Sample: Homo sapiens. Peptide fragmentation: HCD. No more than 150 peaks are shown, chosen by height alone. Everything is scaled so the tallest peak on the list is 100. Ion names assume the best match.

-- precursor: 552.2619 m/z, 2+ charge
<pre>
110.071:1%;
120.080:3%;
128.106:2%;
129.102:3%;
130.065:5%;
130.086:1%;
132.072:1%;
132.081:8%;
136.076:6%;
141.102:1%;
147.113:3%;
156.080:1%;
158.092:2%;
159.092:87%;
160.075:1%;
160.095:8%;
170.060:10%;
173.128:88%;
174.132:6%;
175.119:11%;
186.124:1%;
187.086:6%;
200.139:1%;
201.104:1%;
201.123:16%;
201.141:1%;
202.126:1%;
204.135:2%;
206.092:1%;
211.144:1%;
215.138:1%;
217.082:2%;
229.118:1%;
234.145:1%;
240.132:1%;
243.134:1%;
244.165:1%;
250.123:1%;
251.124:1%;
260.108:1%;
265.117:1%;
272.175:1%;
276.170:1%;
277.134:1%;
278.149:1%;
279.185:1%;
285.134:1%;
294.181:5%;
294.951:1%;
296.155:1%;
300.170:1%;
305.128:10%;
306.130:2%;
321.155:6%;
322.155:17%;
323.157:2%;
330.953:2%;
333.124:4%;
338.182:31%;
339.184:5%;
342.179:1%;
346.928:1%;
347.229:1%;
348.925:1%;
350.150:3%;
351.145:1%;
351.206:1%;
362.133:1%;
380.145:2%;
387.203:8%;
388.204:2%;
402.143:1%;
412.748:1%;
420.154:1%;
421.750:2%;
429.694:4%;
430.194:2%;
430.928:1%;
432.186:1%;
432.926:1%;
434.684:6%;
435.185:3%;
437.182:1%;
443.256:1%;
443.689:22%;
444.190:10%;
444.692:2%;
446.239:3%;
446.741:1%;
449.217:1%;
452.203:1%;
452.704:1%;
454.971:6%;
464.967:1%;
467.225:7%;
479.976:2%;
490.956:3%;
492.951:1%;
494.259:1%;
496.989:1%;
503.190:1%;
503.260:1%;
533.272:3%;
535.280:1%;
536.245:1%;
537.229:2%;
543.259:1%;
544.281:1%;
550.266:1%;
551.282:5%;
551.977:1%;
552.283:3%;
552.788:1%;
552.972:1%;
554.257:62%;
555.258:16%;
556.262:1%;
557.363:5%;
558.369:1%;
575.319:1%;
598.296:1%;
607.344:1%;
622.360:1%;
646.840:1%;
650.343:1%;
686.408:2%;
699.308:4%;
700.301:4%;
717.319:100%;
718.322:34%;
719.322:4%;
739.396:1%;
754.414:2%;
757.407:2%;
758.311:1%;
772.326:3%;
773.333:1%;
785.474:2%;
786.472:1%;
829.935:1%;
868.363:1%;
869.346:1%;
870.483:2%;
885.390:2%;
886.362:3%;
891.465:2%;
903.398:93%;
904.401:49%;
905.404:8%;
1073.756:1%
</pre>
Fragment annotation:
ion	m/z
y1+ +R	175.119
y2+ +Y	338.182
y3+ +E	467.225
y4+ +S	554.257
y5+ +Y	717.319
y6+ +W	903.398
y6++	452.203
b2+ +SL	201.123
b3+ +W	387.203
b4+ +Y	550.266
y1-NH3+	158.092
y2-NH3+	321.155
y3-H2O+	449.217
y4-H2O+	536.245
y4-NH3+	537.229
y5-H2O+	699.308
y6-H2O+	885.390
y6-NH3++	443.689
a2+	173.128
p-H2O++	543.259
SE internal	217.082
LW-CO internal	272.175
LW internal	300.170
WY-CO internal	322.155
WY internal	350.150
YSE-H2O internal	362.133
YSE internal	380.145
WYS internal	437.182
imm(Y)	136.076
imm(W)	159.092
imm(W) 13C	160.095
a2+ 13C	174.132
b2+ 13C	202.126
WY-CO internal 13C	323.157
y2+ 13C	339.184
b3+ 13C	388.204
y6-NH3++ 13C	444.190
y6-NH3++ 13C2	444.692
y6++ 13C	452.704
y4+ 13C	555.258
y4+ 13C2	556.262
y5+ 13C	718.322
y5+ 13C2	719.322
y6+ 13C	904.401
y6+ 13C2	905.404
Peptide matches:
1. SLWYSEYR (near certain)
Chemical formula: C52H70N12O15
Theoretical neutral mass: 1102.5084 Da
Precursor error: +0.8 ppm
Protein: Elongation factor 1-gamma (EEF1G, P26641)
Protein positions: 320-327
Organism: Homo sapiens